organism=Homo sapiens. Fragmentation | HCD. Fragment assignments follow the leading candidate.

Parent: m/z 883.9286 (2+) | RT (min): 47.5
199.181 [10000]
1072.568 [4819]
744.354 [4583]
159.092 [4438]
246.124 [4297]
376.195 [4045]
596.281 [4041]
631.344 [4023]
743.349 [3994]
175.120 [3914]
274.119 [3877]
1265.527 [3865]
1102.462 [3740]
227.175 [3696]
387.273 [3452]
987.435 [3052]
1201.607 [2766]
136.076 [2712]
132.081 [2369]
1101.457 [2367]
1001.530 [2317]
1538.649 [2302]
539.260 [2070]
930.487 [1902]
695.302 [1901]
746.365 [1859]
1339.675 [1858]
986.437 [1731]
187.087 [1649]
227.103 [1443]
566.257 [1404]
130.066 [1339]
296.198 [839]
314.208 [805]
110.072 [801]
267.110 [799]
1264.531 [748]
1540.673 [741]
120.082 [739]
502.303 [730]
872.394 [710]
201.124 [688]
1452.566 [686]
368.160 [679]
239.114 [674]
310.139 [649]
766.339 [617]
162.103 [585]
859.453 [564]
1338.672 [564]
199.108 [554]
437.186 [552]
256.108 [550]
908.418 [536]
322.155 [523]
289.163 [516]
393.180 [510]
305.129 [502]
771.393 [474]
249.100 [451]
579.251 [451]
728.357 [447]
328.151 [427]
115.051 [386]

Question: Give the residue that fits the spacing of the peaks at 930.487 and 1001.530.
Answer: That is a gap of 71.043, so it matches alanine (A) (residue mass 71.037).

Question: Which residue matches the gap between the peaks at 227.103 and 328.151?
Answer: The gap amounts to 101.048; the matching residue is threonine (T) at residue mass 101.048.

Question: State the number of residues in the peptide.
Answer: Peptide length = 16 residues.

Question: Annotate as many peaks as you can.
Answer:
ion	m/z
immonium H	110.072
y1	175.120
a2	199.108
b2	227.103
b3-H2O	310.139
b3	328.151
THE internal	368.160
y3	387.273
y4	502.303
b5	566.257
y5	631.344
b6	695.302
y6-H2O	728.357
y6	746.365
b7	766.339
y7	859.453
b9	908.418
y8	930.487
y9	1001.530
y10	1072.568
y11	1201.607
y12	1338.672

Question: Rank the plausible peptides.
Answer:
1) PETTHEAAAIDEDVLR: 0.90

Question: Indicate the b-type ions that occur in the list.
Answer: b2, b3, b5, b6, b7 and b9.